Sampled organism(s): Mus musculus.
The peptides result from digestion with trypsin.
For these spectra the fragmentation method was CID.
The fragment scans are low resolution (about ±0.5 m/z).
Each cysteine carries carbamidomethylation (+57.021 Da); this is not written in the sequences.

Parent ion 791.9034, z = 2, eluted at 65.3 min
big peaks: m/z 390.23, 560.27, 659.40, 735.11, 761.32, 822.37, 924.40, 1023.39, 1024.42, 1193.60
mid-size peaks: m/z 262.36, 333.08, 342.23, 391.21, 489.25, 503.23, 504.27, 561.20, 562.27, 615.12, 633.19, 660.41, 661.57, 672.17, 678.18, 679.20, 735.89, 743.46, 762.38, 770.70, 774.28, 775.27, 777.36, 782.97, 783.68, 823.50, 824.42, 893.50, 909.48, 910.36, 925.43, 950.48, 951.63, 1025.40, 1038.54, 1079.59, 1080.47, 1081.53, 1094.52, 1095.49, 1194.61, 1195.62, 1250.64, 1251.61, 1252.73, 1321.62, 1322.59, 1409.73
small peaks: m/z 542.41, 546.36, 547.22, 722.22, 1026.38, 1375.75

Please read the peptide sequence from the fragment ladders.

Since the precursor at m/z 791.9034 has charge 2+, its neutral mass is 1581.792 Da.

y series, read from the C-terminus, starting from water plus a proton (19.018):
y ion 333.08: +314.06 = a gap, perhaps K/Q + W
y ion 390.23: +57.15 = G
y ion 503.23: +113.00 = L/I
y ion 560.27: +57.04 = G
y ion 659.40: +99.13 = V
y ion 822.37: +162.97 = Y
y ion 893.50: +71.13 = A
y ion 950.48: +56.98 = G
y ion 1094.52: +144.04 = a gap, perhaps G + S
MH+ exceeds the last y ion by 488.28, corresponding to an unassigned stretch

b ladder (N-terminus first), start = proton (1.007):
b ion 342.23: +341.22 = an unassigned stretch
b ion 489.25: +147.02 = F
b ion 546.36: +57.11 = G
b ion 633.19: +86.83 = S
b ion 761.32: +128.13 = a gap, perhaps K/Q, or A + G
b ion 924.40: +163.08 = Y
b ion 1023.39: +98.99 = V
b ion 1080.47: +57.08 = G
b ion 1193.60: +113.13 = L/I
b ion 1250.64: +57.04 = G
b ion 1321.62: +70.98 = A
Delta mass, final b ion to full peptide (MH+ minus water): 243.17 = a gap, perhaps D + K/Q, or E + N, or G + W, or R + S

Partial sequence: (341.22 Da)FGSGAYVGLGA(243.17 Da). Read L as L or I.

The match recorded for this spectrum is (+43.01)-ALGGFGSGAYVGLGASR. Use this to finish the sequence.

The gap of 341.22 is (+43.01)-ALGG, calculated 341.170.
The gap of 243.17 is SR, calculated 243.133.
Peptide mass: 1581.790 Da (calculated).

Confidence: very likely
Annotation:
y6	560.27
y7	659.40
b11	1023.39
y8	822.37
y4	390.23
b13	1193.60
b11 isotope	1024.42
b10	924.40
y16++	735.11
b9	761.32
precursor-H2O++	782.97
b13 isotope	1194.61
y5	503.23
y6 isotope	561.20
b10 isotope	925.43
y10	950.48
y8 isotope	823.50
b9 isotope	762.38
y7 isotope	660.41
y12	1094.52
b14	1250.64
b12	1080.47
y3	333.08
b12 isotope	1081.53
b5	489.25
y10 isotope	951.63
y9	893.50
y12 isotope	1095.49
y4 isotope	391.21
b7	633.19
b15	1321.62
b4	342.23
b14 isotope	1251.61
b9-H2O	743.46
b7-H2O	615.12
y5 isotope	504.27
y15++	678.18
b6	546.36
y6-H2O	542.41